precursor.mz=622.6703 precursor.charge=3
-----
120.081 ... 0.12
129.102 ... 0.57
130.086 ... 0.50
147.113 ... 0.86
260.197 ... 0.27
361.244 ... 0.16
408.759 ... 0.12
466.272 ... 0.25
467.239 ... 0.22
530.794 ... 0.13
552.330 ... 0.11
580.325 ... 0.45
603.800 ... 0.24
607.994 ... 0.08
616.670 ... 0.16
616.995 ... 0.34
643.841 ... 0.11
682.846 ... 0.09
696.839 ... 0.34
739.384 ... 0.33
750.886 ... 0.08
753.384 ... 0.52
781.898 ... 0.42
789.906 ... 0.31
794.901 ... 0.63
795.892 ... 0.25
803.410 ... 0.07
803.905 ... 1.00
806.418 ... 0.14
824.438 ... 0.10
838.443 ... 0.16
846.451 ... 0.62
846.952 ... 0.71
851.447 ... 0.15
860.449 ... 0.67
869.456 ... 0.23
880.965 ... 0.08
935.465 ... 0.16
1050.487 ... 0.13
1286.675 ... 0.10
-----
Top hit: RFYIPEEDRWITLK
Confidence: secure
Formula: C88H132N22O23 | Calculated monoisotopic mass: 1864.9836 Da | Precursor mass error: +2.9 ppm | Cleavages seen: 10 of 13 | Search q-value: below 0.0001
Fragment matches:
147.113 → y1 +K
260.197 → y2 +L
361.244 → y3 +T
408.759 → y6²⁺ +RWI
466.272 → y7²⁺ +D
530.794 → y8²⁺ +E
1286.675 → y10 +PE
643.841 → y10²⁺
467.239 → b3 +RFY
580.325 → b4 +I
806.418 → b6 +PE
935.465 → b7 +E
1050.487 → b8 +D
603.800 → b9²⁺ +R
696.839 → b10²⁺ +W
753.384 → b11²⁺ +I
803.905 → b12²⁺ +T
860.449 → b13²⁺ +L
129.102 → y1-H2O
130.086 → y1-NH3
846.451 → y13-H2O²⁺
794.901 → b12-H2O²⁺
851.447 → b13-H2O²⁺
552.330 → a4
616.670 → prec-H2O³⁺
616.995 → prec-NH3³⁺
120.081 → immonium F
846.952 → y13-H2O²⁺+i

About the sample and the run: The study's record names Cellulophaga lytica and Pseudosulfitobacter pseudonitzschiae. Digestion: trypsin. The instrument in this experiment was Orbitrap Exploris 480; ions were fragmented by HCD.